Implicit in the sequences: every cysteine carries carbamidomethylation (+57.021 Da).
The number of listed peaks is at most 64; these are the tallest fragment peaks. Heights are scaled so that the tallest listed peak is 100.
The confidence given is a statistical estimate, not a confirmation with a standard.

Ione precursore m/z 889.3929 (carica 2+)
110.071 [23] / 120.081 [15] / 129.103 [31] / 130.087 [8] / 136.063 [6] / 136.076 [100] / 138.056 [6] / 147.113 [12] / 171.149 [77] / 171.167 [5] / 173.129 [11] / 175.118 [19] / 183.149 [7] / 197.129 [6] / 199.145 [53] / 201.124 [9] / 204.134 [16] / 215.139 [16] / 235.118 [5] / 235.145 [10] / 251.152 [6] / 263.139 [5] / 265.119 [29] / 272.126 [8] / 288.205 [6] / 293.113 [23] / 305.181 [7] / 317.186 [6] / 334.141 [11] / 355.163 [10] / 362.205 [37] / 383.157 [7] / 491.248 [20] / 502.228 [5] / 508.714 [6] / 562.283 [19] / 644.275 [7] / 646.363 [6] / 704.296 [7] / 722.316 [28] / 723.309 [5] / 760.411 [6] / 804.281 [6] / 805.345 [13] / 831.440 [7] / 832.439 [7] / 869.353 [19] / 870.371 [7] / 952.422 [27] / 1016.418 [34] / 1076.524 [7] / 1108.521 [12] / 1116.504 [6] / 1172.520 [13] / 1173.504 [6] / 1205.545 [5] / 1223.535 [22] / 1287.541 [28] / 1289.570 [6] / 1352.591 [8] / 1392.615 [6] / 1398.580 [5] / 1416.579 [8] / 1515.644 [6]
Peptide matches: {"VVYEN[Deamidated]GVFM[Oxidation]CAEGTGK": "very strong"}
Molecular formula: C76H116N18O27S2
Monoisotopic mass: 1776.7699 Da
Error: +0.8 ppm
Bonds covered: 13 of 15
Source protein: Dihydropyrimidinase-related protein 5 (DPYSL5, A0A5F9DL31)
Residues: 543-558
Taxon: Oryctolagus cuniculus
Precursor neutral mass: 1776.771 Da
Residues the ladder does not order: G6-V7
Assignments:
ion	m/z
y1	147.11
y2	204.13
y3	305.18
y6	562.28
y7	722.32
y8	869.35
y9	1016.42
y9²⁺	508.71
y11	1172.52
y12²⁺	644.28
b2	199.15
b3	362.21
b4	491.25
b11	1287.54
b12	1416.58
y1-H2O	129.10
y1-NH3	130.09
y7-H2O	704.30
y9-CH4SO	952.42
y12-CH4SO	1223.54
y14-CH4SO	1515.64
b12-CH4SO	1352.59
b12-H2O	1398.58
a2	171.15
VY-CO internal	235.15
VY internal	263.14
YE-CO internal	265.12
N[Deamidated]GV internal	272.13
YE internal	293.11
Imm-F	120.08
Imm-Y	136.08

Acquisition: Material from Oryctolagus cuniculus was analysed. Brain-derived extracellular vesicles were isolated from young rabbits with tuberculous meningitis (Mycobacterium tuberculosis infection) and from age-matched uninfected controls. Label-free proteomics compared the EV protein content between infected and uninfected animals, with 5 animals per group. The sample: material: brain-derived extracellular vesicles. Digest: trypsin. Mass spectrometer used: Orbitrap Exploris 240.